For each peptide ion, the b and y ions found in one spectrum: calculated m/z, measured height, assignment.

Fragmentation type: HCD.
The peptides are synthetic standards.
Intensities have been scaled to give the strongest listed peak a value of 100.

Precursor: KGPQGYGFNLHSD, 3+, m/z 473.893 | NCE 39
134.045 | 6 = y1+
186.124 | 9 = b2+
206.121 | 7 = b4++
221.077 | 7 = y2+
234.632 | 3 = b5++
283.176 | 6 = b3+
358.136 | 100 = y3+
366.669 | 1 = y6++
411.235 | 8 = b4+
468.257 | 56 = b5+
471.220 | 16 = y4+
475.230 | 8 = b9++
585.263 | 26 = y5+
631.320 | 9 = b6+
688.341 | 28 = b7+
732.331 | 4 = y6+
789.353 | 10 = y7+
835.410 | 3 = b8+

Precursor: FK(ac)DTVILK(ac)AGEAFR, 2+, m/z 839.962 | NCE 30
175.119 | 7 = y1+
318.181 | 45 = b2+
322.187 | 5 = y2+
393.224 | 11 = y3+
433.208 | 34 = b3+
522.267 | 5 = y4+
534.256 | 16 = b4+
579.289 | 31 = y5+
633.324 | 15 = b5+
650.326 | 44 = y6+
746.408 | 10 = b6+
820.431 | 57 = y7+
859.492 | 4 = b7+
933.515 | 76 = y8+
1029.598 | 4 = b8+
1046.599 | 100 = y9+
1145.668 | 29 = y10+
1246.715 | 24 = y11+
1361.742 | 69 = y12+

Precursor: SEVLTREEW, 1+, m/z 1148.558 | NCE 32
205.097 | 8 = y1+
217.082 | 27 = b2+
316.150 | 71 = b3+
429.234 | 22 = b4+
530.282 | 17 = b5+
619.283 | 15 = y4+
686.383 | 53 = b6+
720.331 | 15 = y5+
815.426 | 25 = b7+
833.415 | 17 = y6+
932.484 | 100 = y7+
944.468 | 95 = b8+